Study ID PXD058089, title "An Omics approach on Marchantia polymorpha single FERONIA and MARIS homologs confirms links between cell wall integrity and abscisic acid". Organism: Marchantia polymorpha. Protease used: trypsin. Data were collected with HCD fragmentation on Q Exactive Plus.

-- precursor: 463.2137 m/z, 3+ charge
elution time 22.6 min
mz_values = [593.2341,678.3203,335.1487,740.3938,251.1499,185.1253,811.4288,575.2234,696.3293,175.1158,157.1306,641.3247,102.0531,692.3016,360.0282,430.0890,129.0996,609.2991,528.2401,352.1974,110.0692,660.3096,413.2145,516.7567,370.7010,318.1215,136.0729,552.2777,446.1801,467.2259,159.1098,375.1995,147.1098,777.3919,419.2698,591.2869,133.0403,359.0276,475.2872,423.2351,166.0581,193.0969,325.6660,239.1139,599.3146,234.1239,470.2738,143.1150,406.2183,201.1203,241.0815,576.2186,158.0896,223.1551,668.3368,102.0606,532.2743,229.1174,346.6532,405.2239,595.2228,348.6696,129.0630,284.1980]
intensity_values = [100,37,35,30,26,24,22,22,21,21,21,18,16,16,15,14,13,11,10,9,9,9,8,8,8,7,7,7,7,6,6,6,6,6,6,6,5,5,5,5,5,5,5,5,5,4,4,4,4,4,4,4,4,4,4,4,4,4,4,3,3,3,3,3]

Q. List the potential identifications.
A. LHTAEGSVEEC[+57.0215]R 0.99

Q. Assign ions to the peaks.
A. 110.0692 -> imm(H) | 158.0896 -> y1-NH3 | 175.1158 -> y1 | 223.1551 -> a2 | 229.1174 -> internal VE | 239.1139 -> internal HT | 251.1499 -> b2 | 318.1215 -> y2-NH3 | 335.1487 -> y2 | 346.6532 -> y5^2 | 348.6696 -> b7^2 | 352.1974 -> b3 | 405.2239 -> b4-H2O | 423.2351 -> b4 | 446.1801 -> y3-H2O | 552.2777 -> b5 | 575.2234 -> y4-H2O | 591.2869 -> b6-H2O | 593.2341 -> y4 | 609.2991 -> b6 | 668.3368 -> a7 | 678.3203 -> b7-H2O | 692.3016 -> y5 | 696.3293 -> b7 | 777.3919 -> b8-H2O
Probable second peptide in the scan: IAVIDHEK/2 at m/z 462.76, with 284.1980 -> b3 | 413.2145 -> y3 | 528.2401 -> y4 | 641.3247 -> y5 | 740.3938 -> y6 | 811.4288 -> y7